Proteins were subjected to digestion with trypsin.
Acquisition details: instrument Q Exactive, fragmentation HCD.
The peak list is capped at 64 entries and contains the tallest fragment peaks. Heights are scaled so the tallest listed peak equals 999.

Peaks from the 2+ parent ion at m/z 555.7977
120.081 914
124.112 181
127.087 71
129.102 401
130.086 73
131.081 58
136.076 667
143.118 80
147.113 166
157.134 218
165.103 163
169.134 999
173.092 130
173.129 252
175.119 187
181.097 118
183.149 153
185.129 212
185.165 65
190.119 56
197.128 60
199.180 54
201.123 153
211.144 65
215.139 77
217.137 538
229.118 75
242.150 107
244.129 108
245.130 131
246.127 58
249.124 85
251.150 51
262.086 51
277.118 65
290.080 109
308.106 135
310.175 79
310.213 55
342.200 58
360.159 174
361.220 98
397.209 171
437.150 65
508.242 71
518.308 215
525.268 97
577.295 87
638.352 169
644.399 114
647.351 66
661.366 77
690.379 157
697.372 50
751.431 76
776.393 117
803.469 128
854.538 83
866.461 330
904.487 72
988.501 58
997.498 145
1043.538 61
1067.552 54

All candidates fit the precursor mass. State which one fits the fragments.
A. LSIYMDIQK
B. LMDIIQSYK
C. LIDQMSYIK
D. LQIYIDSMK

Answer: B (LMDIIQSYK). b and y ions matched in the spectrum: 3 for A, 10 for B, 3 for C and 3 for D.

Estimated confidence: 99%
Fragment assignments: y1 147.113, y2 310.175, y3 397.209, y4 525.268, y5 638.352, y6 751.431, y7 866.461, y8 997.498, b2 245.130, b3 360.159, y1-H2O 129.102, y1-NH3 130.086, y4-NH3 508.242, a2 217.137, int. DII 342.200, Imm-Y 136.076